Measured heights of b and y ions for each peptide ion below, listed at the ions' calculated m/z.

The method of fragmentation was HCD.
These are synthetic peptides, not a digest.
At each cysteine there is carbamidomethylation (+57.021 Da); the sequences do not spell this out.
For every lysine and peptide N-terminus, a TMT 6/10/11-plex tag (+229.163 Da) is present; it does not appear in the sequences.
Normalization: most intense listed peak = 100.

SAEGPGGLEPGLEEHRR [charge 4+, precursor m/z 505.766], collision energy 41
175.12 36 y1
234.64 7 y3++
299.16 4 y4++
317.20 26 b1
331.22 2 y2
331.85 2 y8+++
363.69 3 y5++
388.24 48 b2
420.23 4 y6++
448.74 15 y7++
468.28 9 y3
482.92 1 y13+++
497.26 100 y8++
517.28 60 b3
561.79 9 y9++
574.30 99 b4
597.32 4 y4
618.33 5 y10++
646.84 13 y11++
671.36 1 b5
675.35 40 y12++
723.88 3 y13++
726.36 2 y5
728.38 8 b6
752.39 1 y14++
785.40 24 b7
839.45 2 y6
896.47 2 y7
898.48 2 b8
993.52 7 y8

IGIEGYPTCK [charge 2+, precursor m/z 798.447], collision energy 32
343.25 36 b1
376.28 17 y1
400.28 23 b2
513.36 30 b3
536.31 15 y2
637.35 4 y3
642.40 36 b4
699.42 25 b5
734.41 100 y4
862.49 48 b6
897.47 13 y5
954.49 39 y6
1060.59 4 b8
1083.53 27 y7
1196.62 5 y8
1220.62 3 b9
1253.64 39 y9

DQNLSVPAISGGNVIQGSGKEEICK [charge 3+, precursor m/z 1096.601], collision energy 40
345.20 41 b1
376.28 20 y1
473.26 24 b2
536.31 25 y2
587.30 60 b3
632.87 1 y6++
649.39 15 y3
661.38 5 y7++
700.38 47 b4
704.90 3 y8++
733.41 9 y9++
778.43 11 y4
787.41 100 b5
797.44 6 y10++
853.98 6 y11++
886.48 58 b6
903.51 3 y12++
907.48 6 y5
960.53 1 y13++
983.54 3 b7
989.05 1 y14++
1017.56 2 y15++
1054.57 12 b8
1061.07 4 y16++
1117.61 2 y17++
1167.66 6 b9
1201.66 6 y19++
1254.69 3 b10
1255.68 1 b21++
1264.73 1 y6
1311.71 3 b11
1321.76 4 y7
1408.79 3 y8
1465.81 8 y9
1482.78 2 b13
1593.87 4 y10
1706.95 2 y11

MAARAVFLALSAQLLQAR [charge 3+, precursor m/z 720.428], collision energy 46
175.12 100 y1
246.16 30 y2
330.20 38 b4++
361.21 35 b1
374.21 19 y3
432.25 46 b2
487.30 48 y4
488.78 40 b7++
503.28 57 b3
545.33 81 b8++
580.84 90 b9++
600.38 32 y5
637.39 59 b10++
680.90 67 b11++
716.42 14 b12++
728.44 38 y6
799.48 43 y7
886.51 73 y8
976.56 25 b7
999.59 36 y9
1070.63 57 y10
1089.64 22 b8
1160.68 24 b9
1183.72 36 y11
1330.78 33 y12

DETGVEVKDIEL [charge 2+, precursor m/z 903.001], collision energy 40
345.20 68 b1
473.29 14 y6++
474.24 53 b2
575.29 22 b3
632.31 54 b4
658.88 14 b8++
716.39 100 b9++
731.38 44 b5
772.93 8 b10++
837.45 11 b11++
860.42 71 b6
945.58 9 y6
959.49 25 b7
1074.62 7 y7
1173.69 3 y8
1230.71 3 y9
1331.76 3 y10
1460.80 2 y11

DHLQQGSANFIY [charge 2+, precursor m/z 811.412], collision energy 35
182.08 9 y1
295.17 9 y2
345.20 45 b1
454.74 71 b6++
482.26 97 b2
498.26 53 b7++
533.78 28 b8++
590.80 100 b9++
595.34 97 b3
664.33 45 b10++
723.40 94 b4
851.46 34 b5
908.48 15 b6
995.51 12 b7
1066.55 9 b8
1180.59 18 b9

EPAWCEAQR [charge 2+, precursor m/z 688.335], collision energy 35
175.12 46 y1
303.18 6 y2
359.21 100 b1
374.21 30 y3
456.27 6 b2
503.26 7 y4
509.23 3 y8++
527.30 29 b3
663.29 8 y5
713.38 24 b4
849.37 12 y6
873.41 9 b5
920.40 9 y7
1002.46 17 b6
1017.46 84 y8
1073.49 6 b7
1201.55 5 b8

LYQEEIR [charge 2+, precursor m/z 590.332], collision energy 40
175.12 100 y1
288.20 96 y2
343.25 46 b1
417.25 17 y3
506.32 42 b2
546.29 6 y4
634.38 43 b3
674.35 6 y5
763.42 54 b4
837.41 24 y6
892.46 43 b5

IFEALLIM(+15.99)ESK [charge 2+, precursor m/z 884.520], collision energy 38
343.25 100 b1
376.28 35 y1
463.31 53 y2
490.32 32 b2
575.34 2 y8++
592.35 25 y3
619.37 61 b3
690.40 66 b4
739.39 8 y4
803.49 70 b5
916.57 53 b6
965.55 4 y6
1029.65 21 b7
1078.64 1 y7
1149.68 2 y8
1305.73 1 b9
1425.79 2 y10

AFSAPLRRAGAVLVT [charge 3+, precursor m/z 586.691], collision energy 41
120.07 100 y1
219.13 74 y2
301.21 65 b1
448.28 35 b2
486.80 13 b7++
535.31 55 b3
564.85 10 b8++
576.86 6 y11++
600.36 3 b9++
606.34 74 b4
628.87 16 b10++
664.39 74 b11++
713.93 97 b12++
729.43 16 y14++
770.47 48 b13++
786.48 6 y8
816.48 6 b6

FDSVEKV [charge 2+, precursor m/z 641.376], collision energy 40
377.24 28 b1
475.34 44 y2
492.27 100 b2
579.30 47 b3
582.84 12 b6++
604.39 32 y3
678.37 28 b4
703.46 9 y4
790.49 40 y5
807.41 38 b5
905.51 19 y6

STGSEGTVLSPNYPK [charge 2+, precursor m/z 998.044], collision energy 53
317.20 100 b1
376.28 60 y1
418.25 38 b2
473.33 76 y2
475.27 46 b3
562.30 49 b4
636.39 3 y3
691.35 46 b5
748.37 54 b6
849.42 38 b7
948.48 6 b8

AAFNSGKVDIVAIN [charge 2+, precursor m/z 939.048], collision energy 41
301.21 18 b1
372.24 16 b2
519.31 7 b3
567.84 9 b7++
617.37 4 b8++
633.36 6 b4
674.88 100 b9++
720.39 2 b5
731.43 16 b10++
777.41 2 b6
780.96 10 b11++
816.48 4 b12++
1348.76 1 b9